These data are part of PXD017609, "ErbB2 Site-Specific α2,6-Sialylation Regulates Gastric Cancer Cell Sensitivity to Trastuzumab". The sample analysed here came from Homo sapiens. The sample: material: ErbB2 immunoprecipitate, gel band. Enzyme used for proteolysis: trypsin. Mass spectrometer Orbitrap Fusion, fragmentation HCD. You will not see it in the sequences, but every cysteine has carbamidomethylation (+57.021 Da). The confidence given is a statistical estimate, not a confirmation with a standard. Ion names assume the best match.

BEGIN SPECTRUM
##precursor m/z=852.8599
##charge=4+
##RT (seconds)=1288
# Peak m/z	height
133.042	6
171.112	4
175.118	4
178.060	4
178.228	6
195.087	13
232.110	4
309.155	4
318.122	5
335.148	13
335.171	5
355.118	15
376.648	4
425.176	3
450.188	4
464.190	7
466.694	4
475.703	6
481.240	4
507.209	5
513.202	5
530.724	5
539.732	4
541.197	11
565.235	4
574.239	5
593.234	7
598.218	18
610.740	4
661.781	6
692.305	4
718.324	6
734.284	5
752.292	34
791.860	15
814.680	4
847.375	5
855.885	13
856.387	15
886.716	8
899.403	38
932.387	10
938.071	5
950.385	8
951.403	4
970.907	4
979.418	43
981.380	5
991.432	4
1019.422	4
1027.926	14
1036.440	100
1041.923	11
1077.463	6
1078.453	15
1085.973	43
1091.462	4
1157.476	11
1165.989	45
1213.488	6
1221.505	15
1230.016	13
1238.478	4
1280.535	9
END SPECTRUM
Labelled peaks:
175.118	y_1
335.148	y_2
464.190	y_3
593.234	y_4
692.305	y_5
981.380	y_7
661.781	y_10^2
718.324	y_11^2
791.860	y_12^2
855.885	y_13^2
899.403	y_14^2
979.418	y_15^2
1036.440	y_16^2
1085.973	y_17^2
1165.989	y_18^2
1230.016	y_19^2
1280.535	y_20^2
195.087	b_2
355.118	b_3
178.060	b_3^2
541.197	b_4
598.218	b_5
752.292	b_7
376.648	b_7^2
425.176	b_8^2
950.385	b_9
475.703	b_9^2
1078.453	b_10
539.732	b_10^2
1238.478	b_11
318.122	y_2-NH3
847.375	y_13-NH3^2
970.907	y_15-NH3^2
1027.926	y_16-NH3^2
1077.463	y_17-NH3^2
1157.476	y_18-NH3^2
1221.505	y_19-NH3^2
734.284	b_7-H2O
932.387	b_9-H2O
466.694	b_9-H2O^2
530.724	b_10-H2O^2
610.740	b_11-H2O^2
513.202	a_4
309.155	internal-GPGP
481.240	internal-PGPTQ
133.042	immonium C(cam)
856.387	y_13^2 M+1
Assignment: GHCWGPGPTQCVNCSQFLRGQECVEECR
Est. probability: 99%
Chemical formula: C138H210N46O46S5
Error: -0.2 ppm
Explained intensity: 88%
Protein match: Receptor tyrosine-protein kinase erbB-2 (ERBB2, P04626)
Location: 518-545
Taxon: Homo sapiens